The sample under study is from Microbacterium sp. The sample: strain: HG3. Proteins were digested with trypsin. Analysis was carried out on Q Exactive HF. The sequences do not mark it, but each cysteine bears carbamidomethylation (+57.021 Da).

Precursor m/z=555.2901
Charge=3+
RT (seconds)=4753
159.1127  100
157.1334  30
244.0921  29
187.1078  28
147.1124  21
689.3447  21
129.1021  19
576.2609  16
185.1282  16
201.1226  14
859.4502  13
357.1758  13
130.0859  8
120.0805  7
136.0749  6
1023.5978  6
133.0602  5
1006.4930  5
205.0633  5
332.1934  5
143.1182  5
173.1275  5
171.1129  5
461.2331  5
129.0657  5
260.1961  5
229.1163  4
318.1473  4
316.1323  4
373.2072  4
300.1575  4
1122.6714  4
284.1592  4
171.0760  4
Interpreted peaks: y1 = 147.1124, y3 = 332.1934, y4 = 461.2331, y5 = 576.2609, y6 = 689.3447, y8 = 859.4502, y9 = 1006.4930, b2 = 187.1078, y1-H2O = 129.1021, y1-NH3 = 130.0859, y2-NH3 = 201.1226, b4-H2O = 357.1758, a2 = 159.1127, AV-CO internal = 143.1182, LA-CO internal = 157.1334, AV internal = 171.1129, LA internal = 185.1282, M(+15.99)G internal = 205.0633, LD internal = 229.1163, EN internal = 244.0921, AVM(+15.99) internal = 318.1473, TSLA internal = 373.2072
Candidate: SVTSLAVM(+15.99)GLLDENAK 99%
Modifications: oxidation on M8 | Calculated monoisotopic mass: 1662.8498 Da | Error: -0.8 ppm | Intensity explained: 86% | Backbone bonds with an ion: 8 of 15 | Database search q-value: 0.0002 | Observed mass: 1662.848 Da | Stretches of unproven order: S1-V2, T3-V7, G9-L10, N14-A15